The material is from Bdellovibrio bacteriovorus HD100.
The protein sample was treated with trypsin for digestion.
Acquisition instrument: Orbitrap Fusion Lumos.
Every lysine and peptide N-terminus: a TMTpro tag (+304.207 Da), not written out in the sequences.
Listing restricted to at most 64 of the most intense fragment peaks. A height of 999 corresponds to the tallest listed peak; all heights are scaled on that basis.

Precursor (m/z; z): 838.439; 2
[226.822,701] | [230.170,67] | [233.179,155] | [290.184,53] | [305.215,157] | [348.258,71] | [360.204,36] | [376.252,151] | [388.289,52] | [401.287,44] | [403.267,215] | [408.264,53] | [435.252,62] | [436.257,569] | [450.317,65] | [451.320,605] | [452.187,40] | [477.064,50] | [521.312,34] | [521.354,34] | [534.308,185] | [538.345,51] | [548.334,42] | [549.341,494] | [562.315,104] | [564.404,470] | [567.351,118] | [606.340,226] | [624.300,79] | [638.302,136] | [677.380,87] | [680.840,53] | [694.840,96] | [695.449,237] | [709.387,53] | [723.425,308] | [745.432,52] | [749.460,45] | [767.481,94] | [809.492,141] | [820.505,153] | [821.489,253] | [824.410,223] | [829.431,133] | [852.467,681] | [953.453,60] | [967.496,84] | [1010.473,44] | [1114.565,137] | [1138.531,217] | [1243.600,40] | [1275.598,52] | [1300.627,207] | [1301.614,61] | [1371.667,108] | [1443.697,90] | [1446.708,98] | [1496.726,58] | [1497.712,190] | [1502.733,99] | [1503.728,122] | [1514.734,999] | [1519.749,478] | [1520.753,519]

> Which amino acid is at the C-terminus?
It is arginine (R).

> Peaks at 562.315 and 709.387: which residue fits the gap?
The interval measures 147.072 and matches phenylalanine (F), residue mass 147.068.

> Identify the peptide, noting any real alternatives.
AGEFDEGQHILR (prob. 99%)

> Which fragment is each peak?
401.287 y3 +ILR, 538.345 y4 +H, 723.425 y6 +GQ, 852.467 y7 +E, 967.496 y8 +D, 1114.565 y9 +F, 1243.600 y10 +E, 1300.627 y11 +G, 376.252 b1 +A, 562.315 b3 +GE, 709.387 b4 +F, 824.410 b5 +D, 953.453 b6 +E, 1010.473 b7 +G, 1138.531 b8 +Q, 1275.598 b9 +H, 638.302 b9²⁺, 694.840 b10²⁺ +I, 348.258 a1, 829.431 parent-H2O²⁺, 452.187 int EGQH, 305.215 tag ion

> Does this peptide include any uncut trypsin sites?
The peptide contains none.

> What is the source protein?
Glutamine--tRNA ligase (glnS, Q6MN89), residues 172 to 183.